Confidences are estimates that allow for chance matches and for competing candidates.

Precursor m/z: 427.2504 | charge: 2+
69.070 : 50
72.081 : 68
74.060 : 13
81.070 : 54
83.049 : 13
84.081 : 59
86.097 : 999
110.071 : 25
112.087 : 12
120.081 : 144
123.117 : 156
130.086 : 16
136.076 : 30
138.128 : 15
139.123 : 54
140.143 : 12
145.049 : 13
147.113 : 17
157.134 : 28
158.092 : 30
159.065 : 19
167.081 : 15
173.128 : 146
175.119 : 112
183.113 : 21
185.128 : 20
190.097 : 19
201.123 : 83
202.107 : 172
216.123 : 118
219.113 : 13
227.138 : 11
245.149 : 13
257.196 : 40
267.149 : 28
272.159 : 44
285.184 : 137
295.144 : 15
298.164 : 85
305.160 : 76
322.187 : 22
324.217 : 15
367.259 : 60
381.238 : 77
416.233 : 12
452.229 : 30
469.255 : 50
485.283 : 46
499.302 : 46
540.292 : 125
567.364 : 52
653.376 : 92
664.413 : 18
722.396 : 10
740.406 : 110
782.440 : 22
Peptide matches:
1) ISLAFFR (99%)
Theoretical neutral mass: 852.4858 Da
Precursor error: +0.6 ppm
Intensity explained: 58%
Bond coverage: 6 of 6
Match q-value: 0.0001
Taxon: Schistosoma mansoni
Order not fixed by the main ion series: none
Fragment ions:
86.097: immonium L/I
173.128: a2
120.081: immonium F
540.292: y4
175.119: y1
740.406: y6
653.376: y5
201.123: b2
305.160: y2-NH3
469.255: y3
272.159: internal SLA
452.229: y3-NH3
158.092: y1-NH3
267.149: internal FF-CO
157.134: internal LA-CO
322.187: y2
183.113: b2-H2O
185.128: internal LA
295.144: internal FF
219.113: internal AF
112.087: immonium R-NH3
722.396: y6-H2O

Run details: The origin of the sample is Schistosoma mansoni. Sample conditions: material: male head; time: adult, 45 days after mouse infection; sex: male. Proteolysis was carried out with trypsin.